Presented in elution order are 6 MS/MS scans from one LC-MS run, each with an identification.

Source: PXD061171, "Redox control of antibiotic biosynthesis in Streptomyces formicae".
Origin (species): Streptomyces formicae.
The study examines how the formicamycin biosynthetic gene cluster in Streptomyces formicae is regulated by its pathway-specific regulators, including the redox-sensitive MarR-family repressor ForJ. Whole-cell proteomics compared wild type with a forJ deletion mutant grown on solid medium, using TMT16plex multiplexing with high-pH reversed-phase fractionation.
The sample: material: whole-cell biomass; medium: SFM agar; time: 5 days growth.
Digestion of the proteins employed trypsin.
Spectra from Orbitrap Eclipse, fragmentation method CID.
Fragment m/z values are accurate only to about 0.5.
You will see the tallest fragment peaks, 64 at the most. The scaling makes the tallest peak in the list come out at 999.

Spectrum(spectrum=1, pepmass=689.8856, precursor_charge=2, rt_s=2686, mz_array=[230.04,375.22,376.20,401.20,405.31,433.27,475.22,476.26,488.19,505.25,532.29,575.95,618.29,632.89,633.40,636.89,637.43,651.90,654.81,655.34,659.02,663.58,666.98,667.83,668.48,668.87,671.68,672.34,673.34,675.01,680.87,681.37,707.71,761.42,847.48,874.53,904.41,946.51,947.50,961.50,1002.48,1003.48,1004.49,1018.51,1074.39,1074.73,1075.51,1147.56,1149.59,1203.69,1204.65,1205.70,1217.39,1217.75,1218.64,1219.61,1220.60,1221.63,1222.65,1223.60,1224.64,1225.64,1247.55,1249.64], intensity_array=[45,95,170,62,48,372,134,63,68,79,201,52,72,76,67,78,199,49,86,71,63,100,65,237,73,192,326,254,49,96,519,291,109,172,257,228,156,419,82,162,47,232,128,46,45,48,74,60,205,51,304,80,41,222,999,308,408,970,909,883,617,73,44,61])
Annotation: 505.25 y5; 618.29 y6 +L; 847.48 y8 +TQ; 946.51 y9 +V; 433.27 b1 +[+304.2071]-Q; 532.29 b2 +V; 633.40 b3 +T; 761.42 b4 +Q; 874.53 b5 +L; 961.50 b6 +S; 1018.51 b7 +G; 1075.51 b8 +G; 1204.65 b9 +E; 401.20 y4-NH3; 488.19 y5-NH3; 405.31 a1; 680.87 precursor-H2O(2+); 947.50 y9 13C; 1205.70 b9 13C
Likeliest peptide: [+304.2071]-QVTQLSGGER (99%)
Modified residues: a TMTpro tag on the N-terminus
Monoisotopic mass: 1377.7537 Da
Mass error: +2.1 ppm
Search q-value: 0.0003
Residues whose order the peaks leave open: none

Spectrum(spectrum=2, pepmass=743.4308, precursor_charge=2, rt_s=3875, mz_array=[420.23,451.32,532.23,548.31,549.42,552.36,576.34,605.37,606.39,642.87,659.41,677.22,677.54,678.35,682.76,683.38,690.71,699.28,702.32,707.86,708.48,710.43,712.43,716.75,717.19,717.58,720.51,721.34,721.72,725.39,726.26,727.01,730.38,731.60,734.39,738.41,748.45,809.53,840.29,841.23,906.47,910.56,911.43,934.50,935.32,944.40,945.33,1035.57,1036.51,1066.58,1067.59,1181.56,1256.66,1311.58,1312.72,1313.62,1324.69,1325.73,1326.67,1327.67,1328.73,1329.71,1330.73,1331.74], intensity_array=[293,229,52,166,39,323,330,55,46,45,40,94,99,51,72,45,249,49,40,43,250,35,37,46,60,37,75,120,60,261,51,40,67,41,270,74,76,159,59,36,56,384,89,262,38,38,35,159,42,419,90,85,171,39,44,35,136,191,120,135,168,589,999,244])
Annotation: 451.32 y1 +K[+304.2071]; 552.36 y2 +T; 738.41 y3 +W; 809.53 y4 +A; 910.56 y5 +T; 1066.58 y7 +GV; 420.23 b1 +[+304.2071]-D; 576.34 b3 +GV; 748.45 b5 +TA; 934.50 b6 +W; 1035.57 b7 +T; 721.34 y3-NH3; 659.41 b4-H2O; 730.38 b5-H2O; 548.31 a3; 906.47 a6; 734.39 precursor-H2O(2+); 911.43 y5 13C; 935.32 b6 13C; 1036.51 b7 13C; 1067.59 y7 13C
Likeliest peptide: [+304.2071]-DGVTAWTK[+304.2071] (99%)
Modified residues: a TMTpro tag on the N-terminus and a TMTpro tag on K8
Monoisotopic mass: 1484.8484 Da
Mass error: -0.9 ppm
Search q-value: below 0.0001
Residues whose order the peaks leave open: G2-V3

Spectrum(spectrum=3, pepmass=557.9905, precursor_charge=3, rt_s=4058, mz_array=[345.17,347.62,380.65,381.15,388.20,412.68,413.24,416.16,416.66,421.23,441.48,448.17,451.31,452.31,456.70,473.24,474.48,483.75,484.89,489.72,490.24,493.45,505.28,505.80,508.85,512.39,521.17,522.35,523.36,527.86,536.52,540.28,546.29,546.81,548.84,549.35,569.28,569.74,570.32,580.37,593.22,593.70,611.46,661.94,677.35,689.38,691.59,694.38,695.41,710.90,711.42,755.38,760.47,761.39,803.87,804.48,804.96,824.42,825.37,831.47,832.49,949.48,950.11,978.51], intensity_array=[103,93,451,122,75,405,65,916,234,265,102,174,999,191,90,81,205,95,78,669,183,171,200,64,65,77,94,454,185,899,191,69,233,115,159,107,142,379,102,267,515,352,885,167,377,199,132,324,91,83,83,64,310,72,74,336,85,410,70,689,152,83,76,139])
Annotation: 451.31 y1 +K[+304.2071]; 580.37 y2 +E; 694.38 y3 +N; 421.23 y4(2+) +F; 456.70 y5(2+) +A; 689.38 b4; 760.47 b5 +A; 380.65 b5(2+); 831.47 b6 +A; 416.16 b6(2+); 978.51 b7 +F; 489.72 b7(2+); 546.81 b8(2+) +N; 611.46 b9(2+) +E; 505.28 a2; 452.31 y1 13C; 695.41 y3 13C; 761.39 b5 13C; 832.49 b6 13C
Likeliest peptide: [+304.2071]-VEGVAAFNEK[+304.2071] (99%)
Modified residues: a TMTpro tag on the N-terminus and a TMTpro tag on K10
Monoisotopic mass: 1670.9489 Da
Mass error: +0.5 ppm
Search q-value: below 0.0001
Residues whose order the peaks leave open: V1-V4

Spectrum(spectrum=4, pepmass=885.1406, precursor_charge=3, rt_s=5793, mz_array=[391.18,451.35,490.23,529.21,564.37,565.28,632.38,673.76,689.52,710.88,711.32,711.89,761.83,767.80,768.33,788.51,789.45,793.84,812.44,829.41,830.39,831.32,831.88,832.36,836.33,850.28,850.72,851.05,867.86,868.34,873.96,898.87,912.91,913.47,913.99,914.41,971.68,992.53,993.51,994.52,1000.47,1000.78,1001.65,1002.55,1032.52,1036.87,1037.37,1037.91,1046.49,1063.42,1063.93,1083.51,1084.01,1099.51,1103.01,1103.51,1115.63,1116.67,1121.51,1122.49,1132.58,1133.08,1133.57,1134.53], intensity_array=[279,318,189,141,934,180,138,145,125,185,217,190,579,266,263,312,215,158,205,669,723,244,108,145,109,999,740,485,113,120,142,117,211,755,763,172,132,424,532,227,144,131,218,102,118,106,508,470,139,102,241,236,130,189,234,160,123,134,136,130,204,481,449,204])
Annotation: 391.18 y3 +TDR; 490.23 y4 +V; 829.41 y7 +PEL; 992.53 y8 +Y; 632.38 b3 +[+304.2071]-DLV; 689.52 b4 +G; 788.51 b5 +V; 1000.47 b7 +VI; 1115.63 b8 +D; 913.47 b14(2+); 812.44 y7-NH3; 1103.51 y9-NH3
Likeliest peptide: [+304.2071]-DLVGVVIDTM[+15.9949]GLQYPELVTDR (90%)
Modified residues: a TMTpro tag on the N-terminus and oxidation on M10
Monoisotopic mass: 2652.4005 Da
Mass error: -0.2 ppm
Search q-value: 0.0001
Residues whose order the peaks leave open: D1-V3, V6-I7, T9-Q13, P15-L17, T19-R21

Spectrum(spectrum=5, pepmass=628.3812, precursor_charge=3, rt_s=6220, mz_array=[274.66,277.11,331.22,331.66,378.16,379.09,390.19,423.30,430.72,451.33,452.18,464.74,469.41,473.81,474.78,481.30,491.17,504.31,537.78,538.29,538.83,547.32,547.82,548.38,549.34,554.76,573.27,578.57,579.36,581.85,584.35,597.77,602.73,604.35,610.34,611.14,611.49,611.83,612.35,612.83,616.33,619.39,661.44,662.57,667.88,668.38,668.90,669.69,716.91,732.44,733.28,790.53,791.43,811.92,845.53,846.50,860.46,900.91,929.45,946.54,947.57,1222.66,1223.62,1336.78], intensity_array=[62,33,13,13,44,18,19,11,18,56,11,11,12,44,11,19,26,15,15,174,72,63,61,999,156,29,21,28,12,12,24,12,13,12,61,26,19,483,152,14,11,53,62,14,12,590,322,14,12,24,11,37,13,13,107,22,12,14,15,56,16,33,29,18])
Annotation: 451.33 y1 +K[+304.2071]; 548.38 y2 +P; 274.66 y2(2+); 661.44 y3 +L; 790.53 y4 +E; 732.44 b4; 845.53 b5 +I; 946.54 b6 +T; 473.81 b6(2+); 547.32 b7(2+) +F; 1222.66 b8 +E; 611.83 b8(2+); 668.38 b9(2+) +L; 538.29 b7-H2O(2+); 452.18 y1 13C; 549.34 y2 13C; 662.57 y3 13C; 733.28 b4 13C; 791.43 y4 13C; 846.50 b5 13C; 947.57 b6 13C; 1223.62 b8 13C
Likeliest peptide: [+304.2071]-ALGWITFELPK[+304.2071] (99%)
Modified residues: a TMTpro tag on the N-terminus and a TMTpro tag on K11
Monoisotopic mass: 1882.1214 Da
Mass error: +0.2 ppm
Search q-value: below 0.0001
Residues whose order the peaks leave open: A1-W4

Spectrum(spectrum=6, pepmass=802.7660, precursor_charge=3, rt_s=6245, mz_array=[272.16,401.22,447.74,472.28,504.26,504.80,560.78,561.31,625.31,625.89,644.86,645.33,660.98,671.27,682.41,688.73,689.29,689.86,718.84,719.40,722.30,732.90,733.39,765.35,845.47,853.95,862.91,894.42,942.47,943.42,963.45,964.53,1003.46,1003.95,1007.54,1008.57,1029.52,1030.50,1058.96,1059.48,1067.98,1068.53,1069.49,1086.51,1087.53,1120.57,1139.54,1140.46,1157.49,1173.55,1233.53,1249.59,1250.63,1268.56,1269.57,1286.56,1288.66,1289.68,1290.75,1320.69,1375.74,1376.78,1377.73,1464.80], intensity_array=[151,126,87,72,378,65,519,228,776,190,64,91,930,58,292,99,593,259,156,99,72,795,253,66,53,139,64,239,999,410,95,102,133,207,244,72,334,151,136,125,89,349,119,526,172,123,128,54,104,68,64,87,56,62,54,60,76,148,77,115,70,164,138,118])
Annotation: 272.16 y2 +PR; 401.22 y3 +E; 472.28 y4 +A; 682.41 y6 +PL; 845.47 y7 +Y; 942.47 y8 +P; 1029.52 y9 +S; 1086.51 y10 +G; 1157.49 y11 +A; 1286.56 y12 +E; 765.35 b4; 894.42 b5 +E; 447.74 b5(2+); 1007.54 b6 +I; 504.26 b6(2+); 1120.57 b7 +I; 560.78 b7(2+); 1249.59 b8 +E; 625.31 b8(2+); 1320.69 b9 +A; 660.98 b9(2+); 689.29 b10(2+) +G; 1464.80 b11 +S; 732.90 b11(2+); 862.91 b13(2+) +PY; 1003.95 b16(2+) +PLA; 1068.53 b17(2+) +E; 1139.54 y11-H2O; 1268.56 y12-H2O; 853.95 b13-H2O(2+); 1058.96 b17-H2O(2+); 943.42 y8 13C; 1008.57 b6 13C; 1030.50 y9 13C; 1087.53 y10 13C; 1140.46 y11-H2O 13C; 1250.63 b8 13C
Likeliest peptide: [+304.2071]-DVFVEIIEAGSPYPLAEPR (99%)
Modified residues: a TMTpro tag on the N-terminus
Monoisotopic mass: 2405.2803 Da
Mass error: -1.7 ppm
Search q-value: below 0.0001
Residues whose order the peaks leave open: D1-V4, P14-L15, P18-R19